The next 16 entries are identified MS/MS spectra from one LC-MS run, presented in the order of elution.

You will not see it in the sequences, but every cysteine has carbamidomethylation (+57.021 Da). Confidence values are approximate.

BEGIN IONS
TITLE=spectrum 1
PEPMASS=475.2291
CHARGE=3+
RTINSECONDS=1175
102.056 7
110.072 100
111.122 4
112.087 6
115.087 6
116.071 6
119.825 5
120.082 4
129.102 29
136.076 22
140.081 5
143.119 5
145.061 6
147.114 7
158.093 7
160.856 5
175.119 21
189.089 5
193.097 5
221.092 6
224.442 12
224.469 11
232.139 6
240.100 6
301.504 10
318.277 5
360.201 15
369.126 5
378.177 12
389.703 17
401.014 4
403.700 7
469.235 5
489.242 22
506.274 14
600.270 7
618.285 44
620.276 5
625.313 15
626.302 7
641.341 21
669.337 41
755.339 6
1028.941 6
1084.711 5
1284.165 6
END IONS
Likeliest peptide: TRFTYHEEQGR
Reliability: 0.99
Modified residues: none
What each peak is:
y1	175.119
y2	232.139
y3	360.201
y4	489.242
y5	618.285
y6	755.339
y6++	378.177
b4	506.274
b5	669.337
b6++	403.700
y1-NH3	158.093
y5-H2O	600.270
a5	641.341
E immonium	102.056
H immonium	110.072
R-NH3 immonium	112.087
F immonium	120.082
Y immonium	136.076

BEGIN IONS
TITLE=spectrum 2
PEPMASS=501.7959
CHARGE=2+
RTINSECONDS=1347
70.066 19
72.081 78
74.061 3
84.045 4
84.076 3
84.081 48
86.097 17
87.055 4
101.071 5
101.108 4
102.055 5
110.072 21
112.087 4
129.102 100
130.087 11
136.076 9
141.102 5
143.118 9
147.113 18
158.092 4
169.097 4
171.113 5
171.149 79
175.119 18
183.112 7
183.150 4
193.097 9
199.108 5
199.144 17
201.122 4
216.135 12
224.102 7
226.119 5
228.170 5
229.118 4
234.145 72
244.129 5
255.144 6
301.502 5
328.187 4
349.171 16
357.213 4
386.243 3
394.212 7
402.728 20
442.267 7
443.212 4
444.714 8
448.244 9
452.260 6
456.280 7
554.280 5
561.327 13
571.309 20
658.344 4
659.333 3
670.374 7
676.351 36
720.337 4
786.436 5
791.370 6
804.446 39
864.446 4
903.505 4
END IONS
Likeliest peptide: VVKDLVDSK
Reliability: 0.99
Modified residues: none | Protein match: Extracellular solute-binding protein (OGH68_28780, A0ABY6IGM8) | Position in protein: 235-243 | Organism: Streptomyces peucetius
What each peak is:
y1	147.113
y2	234.145
y3	349.171
y4	448.244
y5	561.327
y6	676.351
y7	804.446
y7++	402.728
y8	903.505
y8++	452.260
b2	199.144
b4	442.267
y1-H2O	129.102
y1-NH3	130.087
y2-H2O	216.135
y6-H2O	658.344
y7-H2O	786.436
y7-NH3++	394.212
a2	171.149
int(DL-CO)	201.122
int(VK)	228.170
int(DL)	229.118
int(KD)	244.129
int(DLV)	328.187
int(KDL)	357.213
int(DLVD)	443.212
int(VKDL)	456.280
V immonium	72.081
K-NH3 immonium	84.081
L/I immonium	86.097
K immonium	101.108

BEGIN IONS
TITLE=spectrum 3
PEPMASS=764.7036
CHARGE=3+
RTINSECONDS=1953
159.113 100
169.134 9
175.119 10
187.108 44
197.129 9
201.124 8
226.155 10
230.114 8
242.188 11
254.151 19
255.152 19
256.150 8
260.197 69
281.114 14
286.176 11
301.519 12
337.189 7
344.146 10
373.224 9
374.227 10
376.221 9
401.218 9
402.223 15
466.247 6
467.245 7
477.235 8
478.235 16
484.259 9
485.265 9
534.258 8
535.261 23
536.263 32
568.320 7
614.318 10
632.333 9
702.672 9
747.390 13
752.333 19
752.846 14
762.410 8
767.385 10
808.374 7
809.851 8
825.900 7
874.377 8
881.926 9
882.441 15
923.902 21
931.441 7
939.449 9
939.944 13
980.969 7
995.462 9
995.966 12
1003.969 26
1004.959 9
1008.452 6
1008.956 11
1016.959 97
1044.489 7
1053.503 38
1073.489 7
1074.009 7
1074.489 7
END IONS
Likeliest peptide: SVVEDISGEERREETNSDIK
Reliability: 0.90
Modified residues: none
What each peak is:
y2	260.197
y15++	881.926
y16++	939.449
y17++	1003.969
y18++	1053.503
y18+++	702.672
b2	187.108
b3	286.176
b14++	808.374
b18++	1016.959
b19++	1073.489
y2-H2O	242.188
y17-NH3++	995.462
y18-H2O++	1044.489
b18-NH3++	1008.452
a2	159.113
int(IS)	201.124
int(VED)	344.146
y16++ M+1	939.944
y17-NH3++ M+1	995.966
b18-NH3++ M+1	1008.956

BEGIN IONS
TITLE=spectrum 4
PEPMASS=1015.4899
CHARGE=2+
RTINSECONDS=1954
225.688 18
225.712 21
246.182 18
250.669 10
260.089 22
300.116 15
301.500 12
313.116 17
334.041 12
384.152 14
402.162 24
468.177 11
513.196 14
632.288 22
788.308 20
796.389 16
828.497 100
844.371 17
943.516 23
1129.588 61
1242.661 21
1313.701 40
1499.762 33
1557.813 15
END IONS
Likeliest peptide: SGDAAEGEAIADDPERTVVK
Reliability: 0.90
Modified residues: none
What each peak is:
y2	246.182
y7	828.497
y8	943.516
y10	1129.588
y11	1242.661
y12	1313.701
y14	1499.762
b3	260.089
b5	402.162
b9	788.308
b4-H2O	313.116
b5-H2O	384.152
b6-H2O	513.196

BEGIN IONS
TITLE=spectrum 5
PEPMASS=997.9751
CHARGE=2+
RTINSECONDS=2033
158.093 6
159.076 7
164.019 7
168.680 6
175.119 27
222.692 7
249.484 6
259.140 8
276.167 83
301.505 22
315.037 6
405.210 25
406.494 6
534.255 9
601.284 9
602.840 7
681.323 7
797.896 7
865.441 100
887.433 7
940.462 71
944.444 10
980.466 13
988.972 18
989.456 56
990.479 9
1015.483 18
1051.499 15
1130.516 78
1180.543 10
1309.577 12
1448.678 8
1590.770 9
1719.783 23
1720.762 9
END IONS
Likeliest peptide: DAQSKREEADALFEETR
Reliability: 0.99
Modified residues: none | Protein match: Cellulose-binding protein (OGH68_25175, A0ABY6IFF8) | Position in protein: 151-167 | Organism: Streptomyces peucetius
What each peak is:
y1	175.119
y2	276.167
y3	405.210
y4	534.255
y5	681.323
y7	865.441
y8	980.466
y9	1051.499
y10	1180.543
y11	1309.577
y16++	940.462
b8	944.444
b9	1015.483
b10	1130.516
b11++	601.284
b15	1719.783
y1-NH3	158.093
y2-NH3	259.140
y12-NH3	1448.678
a2	159.076
precursor-H2O++	988.972
precursor-NH3++	989.456

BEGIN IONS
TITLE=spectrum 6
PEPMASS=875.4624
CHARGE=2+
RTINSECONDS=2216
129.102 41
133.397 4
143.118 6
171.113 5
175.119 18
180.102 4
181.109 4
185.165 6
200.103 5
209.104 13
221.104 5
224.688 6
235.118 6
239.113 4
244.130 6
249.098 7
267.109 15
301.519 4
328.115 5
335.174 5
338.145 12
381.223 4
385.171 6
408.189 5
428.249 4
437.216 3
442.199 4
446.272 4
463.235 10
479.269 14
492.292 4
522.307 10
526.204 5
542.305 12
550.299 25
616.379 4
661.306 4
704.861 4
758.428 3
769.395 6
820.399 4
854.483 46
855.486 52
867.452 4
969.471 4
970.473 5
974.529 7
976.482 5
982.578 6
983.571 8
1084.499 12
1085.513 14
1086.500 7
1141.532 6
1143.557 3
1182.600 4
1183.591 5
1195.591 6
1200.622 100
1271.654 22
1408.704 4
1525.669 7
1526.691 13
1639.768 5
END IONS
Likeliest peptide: VIEHAPEGATEAVSALR
Reliability: 0.99
Modified residues: none
What each peak is:
y1	175.119
y4	446.272
y6	616.379
y10	974.529
y12	1200.622
y13	1271.654
y14	1408.704
y14++	704.861
y15++	769.395
b4	479.269
b5	550.299
y12-H2O	1182.600
y12-NH3	1183.591
a2	185.165
a5	522.307
int(EHA)	338.145

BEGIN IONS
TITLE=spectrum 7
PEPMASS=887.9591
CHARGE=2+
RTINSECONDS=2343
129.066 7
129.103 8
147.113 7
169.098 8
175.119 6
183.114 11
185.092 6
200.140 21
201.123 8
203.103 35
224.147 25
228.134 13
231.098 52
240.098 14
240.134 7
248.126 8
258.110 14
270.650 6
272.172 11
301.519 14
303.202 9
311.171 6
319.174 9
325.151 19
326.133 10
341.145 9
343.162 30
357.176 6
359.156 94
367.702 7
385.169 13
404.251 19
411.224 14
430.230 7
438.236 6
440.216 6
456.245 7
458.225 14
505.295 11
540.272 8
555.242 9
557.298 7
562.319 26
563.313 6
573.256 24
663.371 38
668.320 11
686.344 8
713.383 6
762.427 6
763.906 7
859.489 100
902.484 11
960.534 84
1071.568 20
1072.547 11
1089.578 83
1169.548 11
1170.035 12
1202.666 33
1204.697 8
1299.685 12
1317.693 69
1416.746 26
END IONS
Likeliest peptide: TEQVDIETPVTGTTGVK
Reliability: 0.99
Modified residues: none | Protein match: Uracil phosphoribosyltransferase (upp, A0ABY6IB11) | Position in protein: 49-65 | Organism: Streptomyces peucetius
What each peak is:
y1	147.113
y3	303.202
y4	404.251
y5	505.295
y6	562.319
y7	663.371
y8	762.427
y9	859.489
y10	960.534
y11	1089.578
y12	1202.666
y13	1317.693
y14	1416.746
b2	231.098
b3	359.156
b4	458.225
b5	573.256
b6	686.344
y1-H2O	129.103
y11-H2O	1071.568
y11-NH3	1072.547
y13-H2O	1299.685
y15-H2O++	763.906
b3-H2O	341.145
b4-H2O	440.216
b5-H2O	555.242
b6-H2O	668.320
a2	203.103
a4	430.230
int(VT-H2O)	183.114
int(QV-CO)	200.140
int(VT)	201.123
int(QV)	228.134
int(EQ-H2O)	240.098
int(EQ)	258.110
int(QVD)	343.162
int(EQV)	357.176
int(QVDI)	456.245

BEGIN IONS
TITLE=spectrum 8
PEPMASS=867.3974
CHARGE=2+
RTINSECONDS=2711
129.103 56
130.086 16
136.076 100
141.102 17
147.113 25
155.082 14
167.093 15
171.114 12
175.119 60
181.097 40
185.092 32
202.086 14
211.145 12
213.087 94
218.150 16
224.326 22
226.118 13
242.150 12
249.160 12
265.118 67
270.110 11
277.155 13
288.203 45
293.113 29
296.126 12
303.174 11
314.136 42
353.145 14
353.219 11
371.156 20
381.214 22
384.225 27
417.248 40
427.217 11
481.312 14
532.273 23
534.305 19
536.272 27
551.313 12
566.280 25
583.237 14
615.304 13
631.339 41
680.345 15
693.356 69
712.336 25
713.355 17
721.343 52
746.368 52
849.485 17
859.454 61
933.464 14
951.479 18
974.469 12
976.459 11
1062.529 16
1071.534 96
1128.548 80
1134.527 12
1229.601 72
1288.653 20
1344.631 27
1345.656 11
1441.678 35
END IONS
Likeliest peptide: YEPDTGPDLDVDELR
Reliability: 0.99
Modified residues: none | Protein match: DUF5063 domain-containing protein (OGH68_19845, A0ABY6I9V6) | Position in protein: 73-87 | Organism: Streptomyces peucetius
What each peak is:
y1	175.119
y2	288.203
y3	417.248
y4	532.273
y5	631.339
y6	746.368
y7	859.454
y8	974.469
y9	1071.534
y9++	536.272
y10	1128.548
y11	1229.601
y11++	615.304
y12	1344.631
y13	1441.678
y13++	721.343
b2	293.113
y13-H2O++	712.336
a2	265.118
int(GP)	155.082
int(PD-CO)	185.092
int(PD)	213.087
int(GPD)	270.110
int(PDT-H2O)	296.126
int(PDT)	314.136
int(PDTG)	371.156
int(PDTGPD)	583.237
Y immonium	136.076

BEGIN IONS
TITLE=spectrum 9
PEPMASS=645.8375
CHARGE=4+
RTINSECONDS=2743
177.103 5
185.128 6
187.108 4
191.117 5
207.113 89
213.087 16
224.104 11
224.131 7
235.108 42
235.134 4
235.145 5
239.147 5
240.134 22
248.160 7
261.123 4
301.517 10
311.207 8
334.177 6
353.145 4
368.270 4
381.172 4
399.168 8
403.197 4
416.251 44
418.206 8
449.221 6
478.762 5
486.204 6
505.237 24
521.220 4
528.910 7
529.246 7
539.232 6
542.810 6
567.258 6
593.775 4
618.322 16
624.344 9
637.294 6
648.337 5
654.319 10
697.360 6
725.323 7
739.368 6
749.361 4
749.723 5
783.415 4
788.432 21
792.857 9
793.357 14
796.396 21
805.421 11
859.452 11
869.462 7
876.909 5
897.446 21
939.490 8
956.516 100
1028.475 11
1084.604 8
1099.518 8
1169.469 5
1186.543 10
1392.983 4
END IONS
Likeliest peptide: AYVSAFGFKGPDQQKPAGILSGGER
Reliability: 0.90
Modified residues: none
What each peak is:
y4	418.206
y5	505.237
y6	618.322
y8	788.432
y10	956.516
y10++	478.762
y11	1084.604
y11++	542.810
y16++	805.421
y17++	869.462
y22+++	749.723
b2	235.108
b3	334.177
y10-NH3	939.490
b4-H2O	403.197
a2	207.113
int(VS)	187.108
int(PD)	213.087
Probable second peptide in the scan: ALPAPDWSAMTGDAHPATK, 3+, precursor 646.31. Ions: b2 185.128, y2 248.160, y4 416.251, y6 624.344, y8 796.396, y9 897.446, y11 1099.518

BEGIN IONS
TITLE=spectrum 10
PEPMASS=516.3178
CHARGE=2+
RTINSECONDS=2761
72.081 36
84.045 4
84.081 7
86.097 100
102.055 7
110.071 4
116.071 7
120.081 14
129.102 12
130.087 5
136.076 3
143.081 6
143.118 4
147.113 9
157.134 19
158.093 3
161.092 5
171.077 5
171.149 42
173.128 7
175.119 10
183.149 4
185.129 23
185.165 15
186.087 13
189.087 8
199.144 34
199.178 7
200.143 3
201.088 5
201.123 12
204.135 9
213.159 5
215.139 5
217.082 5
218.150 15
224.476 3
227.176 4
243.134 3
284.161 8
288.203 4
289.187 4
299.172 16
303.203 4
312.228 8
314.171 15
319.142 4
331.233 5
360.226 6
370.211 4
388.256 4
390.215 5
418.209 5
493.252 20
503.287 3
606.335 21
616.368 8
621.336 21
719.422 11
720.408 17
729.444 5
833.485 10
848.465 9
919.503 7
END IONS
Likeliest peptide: VVIVGGFGVGK
Reliability: 0.99
Modified residues: none | Protein match: ATP/GTP-binding protein (OGH68_28955, A0ABY6IHC5) | Position in protein: 29-39 | Organism: Streptomyces peucetius
What each peak is:
y1	147.113
y2	204.135
y3	303.203
y4	360.226
y7	621.336
y8	720.408
y9	833.485
b2	199.144
b3	312.228
y1-H2O	129.102
y1-NH3	130.087
a2	171.149
int(VI-CO)	185.165
int(VI)	213.159
int(GGFG)	319.142
V immonium	72.081
K-NH3 immonium	84.081
L/I immonium	86.097
F immonium	120.081
Probable second peptide in the scan: IAELIGNFR, 2+, precursor 516.80. Ions: y1 175.119, b2 185.129, b3 314.171, y4 493.252, y5 606.335, y6 719.422, y7 848.465, y8 919.503

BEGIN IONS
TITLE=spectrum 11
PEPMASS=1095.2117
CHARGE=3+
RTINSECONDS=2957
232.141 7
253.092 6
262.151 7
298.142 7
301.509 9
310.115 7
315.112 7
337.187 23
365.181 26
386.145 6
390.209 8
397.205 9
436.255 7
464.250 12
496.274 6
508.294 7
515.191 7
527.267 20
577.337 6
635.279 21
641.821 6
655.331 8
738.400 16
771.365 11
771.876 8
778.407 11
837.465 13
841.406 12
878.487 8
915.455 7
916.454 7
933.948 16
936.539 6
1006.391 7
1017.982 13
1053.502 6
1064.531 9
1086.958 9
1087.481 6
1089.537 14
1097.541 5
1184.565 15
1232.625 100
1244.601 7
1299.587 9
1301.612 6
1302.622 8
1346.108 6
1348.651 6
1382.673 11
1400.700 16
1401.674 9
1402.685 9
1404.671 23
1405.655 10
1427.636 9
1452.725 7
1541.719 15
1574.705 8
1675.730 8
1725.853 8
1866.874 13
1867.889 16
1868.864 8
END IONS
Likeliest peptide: QPGVVLSDHHFTVPLDHGDPAGEQIELYGR
Reliability: 0.90
Modified residues: none
What each peak is:
y2	232.141
y4	508.294
y7	878.487
y9	1064.531
y11	1232.625
y13	1404.671
y14	1541.719
y14++	771.365
y17	1866.874
y17++	933.948
y22++	1244.601
b4-NH3	365.181
b5-NH3	464.250
b6-NH3	577.337
b8-H2O	778.407
b9-H2O	915.455
b9-NH3	916.454
b10-NH3	1053.502
b10-NH3++	527.267
b12-NH3	1301.612
b13-NH3	1400.700
b16-NH3	1725.853
b19-NH3++	1017.982
precursor-NH3+++	1089.537
int(DH)	253.092
int(DHG)	310.115
int(PLDHGD)	635.279
b12-NH3 M+1	1302.622
y17 M+1	1867.889

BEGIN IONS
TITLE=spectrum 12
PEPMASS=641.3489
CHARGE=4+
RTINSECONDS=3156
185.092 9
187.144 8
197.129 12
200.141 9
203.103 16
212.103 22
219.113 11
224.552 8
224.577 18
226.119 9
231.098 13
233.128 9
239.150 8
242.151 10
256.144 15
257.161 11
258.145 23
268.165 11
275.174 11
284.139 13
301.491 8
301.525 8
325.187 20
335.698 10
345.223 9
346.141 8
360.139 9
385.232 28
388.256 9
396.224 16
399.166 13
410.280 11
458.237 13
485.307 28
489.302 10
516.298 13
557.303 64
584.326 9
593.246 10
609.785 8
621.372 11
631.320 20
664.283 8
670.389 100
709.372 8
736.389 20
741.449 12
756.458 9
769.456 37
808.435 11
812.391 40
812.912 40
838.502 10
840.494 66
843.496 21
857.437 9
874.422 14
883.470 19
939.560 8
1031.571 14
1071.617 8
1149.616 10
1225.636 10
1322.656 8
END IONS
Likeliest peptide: RSDVVIVAVPWDGHAQTLETLQK
Reliability: 0.99
Modified residues: none
What each peak is:
y2	275.174
y3	388.256
y4	489.302
y9	1031.571
b4	458.237
b5	557.303
b6	670.389
b6++	335.698
b7	769.456
b7++	385.232
b8	840.494
b9	939.560
y2-H2O	257.161
y2-NH3	258.145
y12-H2O	1322.656
b16-NH3++	857.437
int(VP)	197.129
int(ET-CO)	203.103
int(ET)	231.098
int(LQ)	242.151
int(PW-CO)	256.144
int(AVP)	268.165
int(PW)	284.139
int(PWD)	399.166
int(PWDGH)	593.246
int(PWDGHA)	664.283
Probable second peptide in the scan: LPNISASIPQLK, 2+, precursor 640.88. Ions: b3 325.187, y4 485.307, y7 756.458, y8 843.496

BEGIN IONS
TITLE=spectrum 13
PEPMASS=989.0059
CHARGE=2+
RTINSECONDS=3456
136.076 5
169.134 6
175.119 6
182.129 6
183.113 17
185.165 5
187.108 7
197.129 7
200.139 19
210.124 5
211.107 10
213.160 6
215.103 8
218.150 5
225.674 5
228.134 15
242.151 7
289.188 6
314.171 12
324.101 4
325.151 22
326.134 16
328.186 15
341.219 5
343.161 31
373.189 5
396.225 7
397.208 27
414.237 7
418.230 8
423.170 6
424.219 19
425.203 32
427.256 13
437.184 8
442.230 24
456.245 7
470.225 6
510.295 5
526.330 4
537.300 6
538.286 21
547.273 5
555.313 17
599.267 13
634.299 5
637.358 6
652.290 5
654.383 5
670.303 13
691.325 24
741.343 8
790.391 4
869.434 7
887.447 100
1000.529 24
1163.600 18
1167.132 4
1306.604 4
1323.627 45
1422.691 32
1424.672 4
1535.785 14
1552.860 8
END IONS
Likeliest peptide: QVDVLVCYLPVGSEEAAK
Reliability: 0.99
Modified residues: only the fixed ones
What each peak is:
y2	218.150
y3	289.188
y4	418.230
y5	547.273
y6	634.299
y7	691.325
y8	790.391
y9	887.447
y10	1000.529
y11	1163.600
y12	1323.627
y13	1422.691
y14	1535.785
b2	228.134
b3	343.161
b4	442.230
b5	555.313
b6	654.383
y9-H2O	869.434
y12-NH3	1306.604
b2-H2O	210.124
b2-NH3	211.107
b3-H2O	325.151
b3-NH3	326.134
b4-H2O	424.219
b4-NH3	425.203
b5-H2O	537.300
b5-NH3	538.286
b6-NH3	637.358
a2	200.139
a4	414.237
int(PV-CO)	169.134
int(VL-CO)	185.165
int(VD-CO)	187.108
int(PV)	197.129
int(VL)	213.160
int(VD)	215.103
int(VDV)	314.171
int(CY)	324.101
int(DVL)	328.186
int(LVC)	373.189
int(VCY)	423.170
int(VDVL)	427.256
int(CYL)	437.184
int(PVGSE)	470.225
int(PVGSEE)	599.267
Y immonium	136.076

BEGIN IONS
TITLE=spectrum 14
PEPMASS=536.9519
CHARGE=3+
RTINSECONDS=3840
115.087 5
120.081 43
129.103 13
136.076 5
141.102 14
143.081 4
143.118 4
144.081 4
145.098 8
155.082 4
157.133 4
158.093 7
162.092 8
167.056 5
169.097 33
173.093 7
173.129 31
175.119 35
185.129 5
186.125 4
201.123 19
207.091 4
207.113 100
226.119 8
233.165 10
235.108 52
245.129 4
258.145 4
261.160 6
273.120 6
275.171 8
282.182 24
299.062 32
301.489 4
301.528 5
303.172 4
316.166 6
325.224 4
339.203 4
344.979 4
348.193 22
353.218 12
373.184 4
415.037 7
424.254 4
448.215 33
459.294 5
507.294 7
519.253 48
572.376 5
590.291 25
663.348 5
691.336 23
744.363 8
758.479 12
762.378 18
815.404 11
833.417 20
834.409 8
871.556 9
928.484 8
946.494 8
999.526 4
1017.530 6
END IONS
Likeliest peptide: SFLFPALAATAAGTDR
Reliability: 0.99
Modified residues: none
What each peak is:
y1	175.119
y4	448.215
y5	519.253
y6	590.291
y7	691.336
y8	762.378
y9	833.417
y10	946.494
y11	1017.530
b2	235.108
b3	348.193
b6	663.348
y1-NH3	158.093
y2-NH3	273.120
y3-H2O	373.184
y8-H2O	744.363
y9-H2O	815.404
y10-H2O	928.484
y11-H2O	999.526
a2	207.113
int(AA-CO)	115.087
int(PA-CO)	141.102
int(AA)	143.081
int(AT-CO)	145.098
int(AT-H2O)	155.082
int(AL-CO)	157.133
int(PA)	169.097
int(AT)	173.093
int(AL)	185.129
int(FL-CO)	233.165
int(FP)	245.129
int(FL)	261.160
int(PAL)	282.182
int(FPA)	316.166
int(PALA)	353.218
int(PALAA)	424.254
F immonium	120.081
Probable second peptide in the scan: SLLSVLALGAK, 2+, precursor 536.34. Ions: b2 201.123, y3 275.171, y5 459.294, y6 572.376, y8 758.479, y9 871.556

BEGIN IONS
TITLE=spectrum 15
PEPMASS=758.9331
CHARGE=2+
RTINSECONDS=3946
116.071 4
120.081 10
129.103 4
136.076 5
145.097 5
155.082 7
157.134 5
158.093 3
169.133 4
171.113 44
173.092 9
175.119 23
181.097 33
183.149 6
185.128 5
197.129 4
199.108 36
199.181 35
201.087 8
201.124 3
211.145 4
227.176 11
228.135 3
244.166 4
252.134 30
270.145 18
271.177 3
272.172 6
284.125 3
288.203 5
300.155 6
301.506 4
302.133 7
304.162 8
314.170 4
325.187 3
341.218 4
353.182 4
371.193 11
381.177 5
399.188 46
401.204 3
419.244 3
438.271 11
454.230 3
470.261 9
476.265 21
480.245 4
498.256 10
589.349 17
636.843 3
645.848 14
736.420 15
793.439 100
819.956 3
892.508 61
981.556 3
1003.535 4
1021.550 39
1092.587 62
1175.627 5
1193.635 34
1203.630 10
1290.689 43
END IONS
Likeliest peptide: LLPTAEVGFLGMIR
Reliability: 0.99
Modified residues: none | Protein match: Uracil phosphoribosyltransferase (upp, A0ABY6IB11) | Position in protein: 90-103 | Organism: Streptomyces peucetius
What each peak is:
y1	175.119
y2	288.203
y3	419.244
y4	476.265
y5	589.349
y6	736.420
y7	793.439
y8	892.508
y9	1021.550
y10	1092.587
y11	1193.635
y12	1290.689
y12++	645.848
b2	227.176
y1-NH3	158.093
y2-NH3	271.177
y9-H2O	1003.535
y11-H2O	1175.627
y12-H2O++	636.843
a2	199.181
int(TA-CO)	145.097
int(TA-H2O)	155.082
int(LG)	171.113
int(TA)	173.092
int(PT-H2O)	181.097
int(LP-CO)	183.149
int(PT)	199.108
int(AE)	201.087
int(LP)	211.145
int(PTA-H2O)	252.134
int(PTA)	270.145
int(TAE-H2O)	284.125
int(AEV)	300.155
int(TAE)	302.133
int(PTAE)	399.188
int(TAEV)	401.204
int(PTAEV)	498.256
F immonium	120.081

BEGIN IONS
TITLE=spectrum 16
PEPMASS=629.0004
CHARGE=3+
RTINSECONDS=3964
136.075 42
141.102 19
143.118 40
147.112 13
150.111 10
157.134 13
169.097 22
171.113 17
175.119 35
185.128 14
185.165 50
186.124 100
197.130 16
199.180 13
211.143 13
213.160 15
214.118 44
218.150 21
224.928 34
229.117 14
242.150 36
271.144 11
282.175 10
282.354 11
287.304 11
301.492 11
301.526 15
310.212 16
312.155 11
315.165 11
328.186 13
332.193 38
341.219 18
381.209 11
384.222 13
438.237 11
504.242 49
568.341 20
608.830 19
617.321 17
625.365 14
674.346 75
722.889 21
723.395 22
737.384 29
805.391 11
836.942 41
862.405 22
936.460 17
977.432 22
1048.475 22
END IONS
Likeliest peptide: NVIGLAVGIADGMGLGDNAK
Reliability: 0.99
Modified residues: none | Protein match: Glycerol-3-phosphate dehydrogenase [NAD(P)+] (gpsA, A0ABY6IG04) | Position in protein: 195-214 | Organism: Streptomyces peucetius
What each peak is:
y1	147.112
y2	218.150
y3	332.193
y5	504.242
y6	617.321
y7	674.346
y8	805.391
y9	862.405
y10	977.432
y11	1048.475
b2	214.118
b4	384.222
b6	568.341
y3-NH3	315.165
a2	186.124
int(IG-CO)	143.118
int(LA-CO)	157.134
int(IG)	171.113
int(LA)	185.128
int(VI-CO)	185.165
int(VI)	213.160
int(GLA)	242.150
int(GLAV)	341.219

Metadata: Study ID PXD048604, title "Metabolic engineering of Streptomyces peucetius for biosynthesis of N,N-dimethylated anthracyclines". Sample species: Streptomyces peucetius subsp. caesius. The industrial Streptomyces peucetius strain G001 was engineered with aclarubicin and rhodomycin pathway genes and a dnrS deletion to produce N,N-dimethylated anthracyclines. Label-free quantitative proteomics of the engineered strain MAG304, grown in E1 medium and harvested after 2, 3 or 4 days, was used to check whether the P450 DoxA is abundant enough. Digestion enzyme: trypsin. Precursors were fragmented using HCD; instrument: Q Exactive HF.